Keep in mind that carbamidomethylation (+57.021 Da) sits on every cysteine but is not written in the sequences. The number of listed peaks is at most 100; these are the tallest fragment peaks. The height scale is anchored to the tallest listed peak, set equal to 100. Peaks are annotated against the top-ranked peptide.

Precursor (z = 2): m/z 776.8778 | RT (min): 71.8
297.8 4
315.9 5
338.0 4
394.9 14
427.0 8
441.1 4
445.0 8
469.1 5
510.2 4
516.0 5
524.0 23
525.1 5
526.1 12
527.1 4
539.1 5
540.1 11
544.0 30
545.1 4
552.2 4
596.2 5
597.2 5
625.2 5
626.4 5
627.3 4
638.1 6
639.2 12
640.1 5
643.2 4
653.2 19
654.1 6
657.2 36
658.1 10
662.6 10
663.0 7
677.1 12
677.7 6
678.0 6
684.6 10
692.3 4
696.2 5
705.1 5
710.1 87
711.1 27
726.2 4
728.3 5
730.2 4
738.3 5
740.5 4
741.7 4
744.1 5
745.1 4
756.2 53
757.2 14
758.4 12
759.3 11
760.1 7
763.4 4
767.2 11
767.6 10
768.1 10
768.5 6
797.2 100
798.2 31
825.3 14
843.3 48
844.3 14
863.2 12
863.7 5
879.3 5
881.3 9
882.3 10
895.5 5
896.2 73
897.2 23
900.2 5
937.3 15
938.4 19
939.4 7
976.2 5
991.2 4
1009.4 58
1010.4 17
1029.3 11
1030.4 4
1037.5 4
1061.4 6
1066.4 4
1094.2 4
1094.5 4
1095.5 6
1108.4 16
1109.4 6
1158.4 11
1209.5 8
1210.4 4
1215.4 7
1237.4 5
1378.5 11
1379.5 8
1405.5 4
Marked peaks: 338.0 = y2; 394.9 = y3; 427.0 = b4-H2O; 445.0 = b4; 516.0 = a5; 524.0 = y4; 525.1 = y4 M+1; 526.1 = b5-H2O; 544.0 = b5; 545.1 = b5 M+1; 639.2 = b6-H2O; 640.1 = b6-H2O M+1; 653.2 = y5; 654.1 = y5 M+1; 657.2 = b6; 658.1 = b6 M+1; 662.6 = y12++; 710.1 = y6; 711.1 = y6 M+1; 728.3 = a7; 738.3 = b7-H2O; 756.2 = b7; 757.2 = b7 M+1; 767.6 = precursor-H2O++; 797.2 = y7; 798.2 = y7 M+1; 825.3 = b8-H2O; 843.3 = b8; 844.3 = b8 M+1; 879.3 = y8-NH3; 882.3 = b9-H2O; 896.2 = y8; 897.2 = y8 M+1; 900.2 = b9; 1009.4 = y9; 1010.4 = y9 M+1; 1029.3 = b10; 1030.4 = b10 M+1; 1108.4 = y10; 1109.4 = y10 M+1; 1158.4 = b11; 1215.4 = b12; 1237.4 = y11; 1378.5 = b13; 1379.5 = b13 M+1
Best match: DISEVIVSGEEGYR
P(correct): 0.99
Competing matches: nothing close
PTMs: none; Chemical formula: C66H105N17O26; Mass error: -0.4 ppm; Explained intensity: 72%; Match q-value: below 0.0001; Residues whose order the peaks leave open: D1-I2

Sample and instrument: Sample species: Rhizobium cf. leguminosarum. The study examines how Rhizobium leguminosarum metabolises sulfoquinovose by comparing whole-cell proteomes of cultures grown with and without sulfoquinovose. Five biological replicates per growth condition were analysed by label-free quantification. The sample: material: whole cell lysate; treatment: sulfoquinovose. The digestion used trypsin. Data were collected with CID fragmentation on LTQ Orbitrap Elite. Low-resolution MS/MS; allow 0.5 m/z on fragment masses.